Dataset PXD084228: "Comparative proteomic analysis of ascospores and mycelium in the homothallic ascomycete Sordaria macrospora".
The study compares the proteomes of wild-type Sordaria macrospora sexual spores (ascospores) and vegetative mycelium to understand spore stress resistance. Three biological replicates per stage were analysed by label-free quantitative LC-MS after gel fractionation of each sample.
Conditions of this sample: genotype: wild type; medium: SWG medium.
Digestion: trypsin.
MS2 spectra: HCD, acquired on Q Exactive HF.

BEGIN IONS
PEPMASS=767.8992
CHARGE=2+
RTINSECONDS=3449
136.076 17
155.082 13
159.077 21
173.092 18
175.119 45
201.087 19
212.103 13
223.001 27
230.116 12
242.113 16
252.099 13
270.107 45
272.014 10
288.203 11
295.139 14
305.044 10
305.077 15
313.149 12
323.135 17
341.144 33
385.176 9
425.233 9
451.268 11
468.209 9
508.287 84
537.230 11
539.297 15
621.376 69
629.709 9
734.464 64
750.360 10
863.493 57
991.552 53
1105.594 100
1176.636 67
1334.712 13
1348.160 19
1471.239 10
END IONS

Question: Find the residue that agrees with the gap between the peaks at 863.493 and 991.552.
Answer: Subtraction gives 128.059, which matches the residue mass of glutamine (Q) (128.059).

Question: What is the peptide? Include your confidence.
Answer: {"EASAANQELLGYLR": "99%"}

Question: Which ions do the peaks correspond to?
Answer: 175.119 [y1], 288.203 [y2], 451.268 [y3], 508.287 [y4], 621.376 [y5], 734.464 [y6], 863.493 [y7], 991.552 [y8], 1105.594 [y9], 1176.636 [y10], 1334.712 [y12], 201.087 [b2], 270.107 [b3-H2O], 341.144 [b4-H2O], 173.092 [a2], 159.077 [internal AS], 212.103 [internal ASA-H2O], 230.116 [internal ASA], 136.076 [immonium Y]

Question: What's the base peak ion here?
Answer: The peak at m/z 1105.594 is y9: the last 9 residues (NQELLGYLR), charge 1+.

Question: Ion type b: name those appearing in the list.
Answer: b2.

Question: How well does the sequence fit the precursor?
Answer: Since the calculated m/z is 767.8966, the error works out to +3.3 ppm.